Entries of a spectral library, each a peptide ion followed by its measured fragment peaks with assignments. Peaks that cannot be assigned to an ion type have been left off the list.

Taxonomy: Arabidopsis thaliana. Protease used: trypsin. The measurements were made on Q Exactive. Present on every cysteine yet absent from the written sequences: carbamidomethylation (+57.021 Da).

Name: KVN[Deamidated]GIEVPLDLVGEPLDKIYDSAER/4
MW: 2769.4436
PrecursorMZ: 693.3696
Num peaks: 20
462.233 207 y4
577.254 132 y5
642.348 217 b6
653.836 999 y11 2+
677.353 137 y18 3+
709.350 79 y12-H2O 2+
741.426 790 b7
746.870 912 y13 2+
796.404 556 y14 2+
853.414 366 y7
910.460 539 y16 2+
951.544 83 b9
967.002 128 y17 2+
981.507 237 y8
1015.531 210 y18 2+
1066.581 730 b10
1096.527 419 y9
1179.666 429 b11
1306.666 725 y11
1492.735 339 y13
Confidence: probable

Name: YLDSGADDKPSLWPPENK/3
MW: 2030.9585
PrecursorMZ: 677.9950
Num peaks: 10
487.260 141 y4
566.288 108 y5-H2O
584.308 962 y5
713.347 43 y12 2+
770.393 256 y6
777.387 187 y14 2+
820.899 297 y15 2+
878.416 999 y16 2+
934.959 202 y17 2+
1067.554 484 y9
Confidence: confident